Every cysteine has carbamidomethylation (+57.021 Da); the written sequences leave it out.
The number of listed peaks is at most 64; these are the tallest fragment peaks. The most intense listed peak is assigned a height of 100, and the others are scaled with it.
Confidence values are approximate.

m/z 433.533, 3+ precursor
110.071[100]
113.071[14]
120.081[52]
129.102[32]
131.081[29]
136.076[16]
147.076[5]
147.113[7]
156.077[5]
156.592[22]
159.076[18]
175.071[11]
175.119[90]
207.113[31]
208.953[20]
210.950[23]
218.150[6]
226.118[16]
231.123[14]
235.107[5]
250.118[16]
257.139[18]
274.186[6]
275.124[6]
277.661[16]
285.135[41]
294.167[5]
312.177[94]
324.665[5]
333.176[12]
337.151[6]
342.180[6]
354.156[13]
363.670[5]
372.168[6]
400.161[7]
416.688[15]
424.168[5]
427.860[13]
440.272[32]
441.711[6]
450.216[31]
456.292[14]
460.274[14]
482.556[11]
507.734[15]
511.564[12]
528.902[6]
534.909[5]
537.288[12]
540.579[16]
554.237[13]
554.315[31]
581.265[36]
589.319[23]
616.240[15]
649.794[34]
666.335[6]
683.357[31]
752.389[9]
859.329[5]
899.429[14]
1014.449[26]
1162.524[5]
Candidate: HFDSEENKHR - firm, 99%
Mods: none
Bond coverage: 8 of 9
Source protein: Transmembrane 4 L6 family member 20 (TM4SF20, Q53R12)
Species: Homo sapiens
Measured neutral mass: 1297.577 Da
Identified fragments:
110.071[100] "Imm-H"
113.071[14] "?"
120.081[52] "Imm-F"
129.102[32] "?"
131.081[29] "?"
136.076[16] "?"
147.076[5] "?"
147.113[7] "?"
156.077[5] "?"
156.592[22] "y2²⁺"
159.076[18] "?"
175.071[11] "?"
175.119[90] "y1"
207.113[31] "?"
208.953[20] "?"
210.950[23] "?"
218.150[6] "?"
226.118[16] "?"
231.123[14] "?"
235.107[5] "?"
250.118[16] "?"
257.139[18] "a2"
274.186[6] "?"
275.124[6] "?"
277.661[16] "y4²⁺"
285.135[41] "b2"
294.167[5] "y2-H2O"
312.177[94] "y2"
324.665[5] "?"
333.176[12] "y5-H2O²⁺"
337.151[6] "?"
342.180[6] "y5²⁺"
354.156[13] "?"
363.670[5] "?"
372.168[6] "a3"
400.161[7] "b3"
416.688[15] "?"
424.168[5] "?"
427.860[13] "prec-NH3³⁺"
440.272[32] "y3"
441.711[6] "y7-NH3²⁺"
450.216[31] "y7²⁺"
456.292[14] "?"
460.274[14] "?"
482.556[11] "?"
507.734[15] "y8²⁺"
511.564[12] "?"
528.902[6] "?"
534.909[5] "?"
537.288[12] "y4-NH3"
540.579[16] "?"
554.237[13] "?"
554.315[31] "y4"
581.265[36] "y9²⁺"
589.319[23] "?"
616.240[15] "b5"
649.794[34] "prec²⁺"
666.335[6] "y5-NH3"
683.357[31] "y5"
752.389[9] "?"
859.329[5] "b7"
899.429[14] "y7"
1014.449[26] "y8"
1162.524[5] "?"

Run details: The sample was taken from Homo sapiens. Peptide fragmentation: HCD.